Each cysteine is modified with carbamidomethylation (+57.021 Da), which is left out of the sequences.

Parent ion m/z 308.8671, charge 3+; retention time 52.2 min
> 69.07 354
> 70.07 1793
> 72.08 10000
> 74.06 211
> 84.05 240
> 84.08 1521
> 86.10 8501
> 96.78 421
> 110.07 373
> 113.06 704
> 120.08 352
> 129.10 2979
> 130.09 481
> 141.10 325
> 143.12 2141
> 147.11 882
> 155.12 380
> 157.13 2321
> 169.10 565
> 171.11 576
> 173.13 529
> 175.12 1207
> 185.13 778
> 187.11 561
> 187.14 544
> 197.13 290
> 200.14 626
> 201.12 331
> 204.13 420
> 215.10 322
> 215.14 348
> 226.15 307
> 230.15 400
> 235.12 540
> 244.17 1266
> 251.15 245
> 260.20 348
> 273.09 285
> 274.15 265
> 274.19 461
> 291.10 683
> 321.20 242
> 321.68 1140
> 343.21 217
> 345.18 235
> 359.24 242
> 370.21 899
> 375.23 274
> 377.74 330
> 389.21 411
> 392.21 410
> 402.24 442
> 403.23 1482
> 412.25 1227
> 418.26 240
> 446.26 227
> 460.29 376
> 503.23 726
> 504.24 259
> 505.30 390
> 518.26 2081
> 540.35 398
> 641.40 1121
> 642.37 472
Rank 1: VALTKPAPK 0.90
Modified residues: none; Formula: C43H77N11O11; Calculated mass: 923.5804 Da; Precursor error: -1.0 ppm; Share of listed intensity explained: 66%; Backbone bonds with an ion: 6 of 8; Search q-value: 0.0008
Annotated peaks:
70.07 immonium P
72.08 immonium V
74.06 y1++
84.08 immonium K-NH3
86.10 immonium L/I
129.10 y1-H2O
130.09 y1-NH3
141.10 internal PA-CO
143.12 a2
147.11 y1
157.13 internal AL-CO
169.10 internal PA
171.11 b2
185.13 internal AL
187.14 internal LT-CO
197.13 internal LT-H2O
215.14 internal LT
226.15 y2-H2O
230.15 internal TK
244.17 y2
321.20 y6++
377.74 y7++
412.25 y4
540.35 y5
641.40 y6

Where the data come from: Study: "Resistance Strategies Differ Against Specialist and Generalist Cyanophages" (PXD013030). The sample: organism: Synechococcus; treatment: cyanophage infection. Peptides were produced with trypsin as the protease. Precursors were fragmented using HCD; instrument: Q Exactive.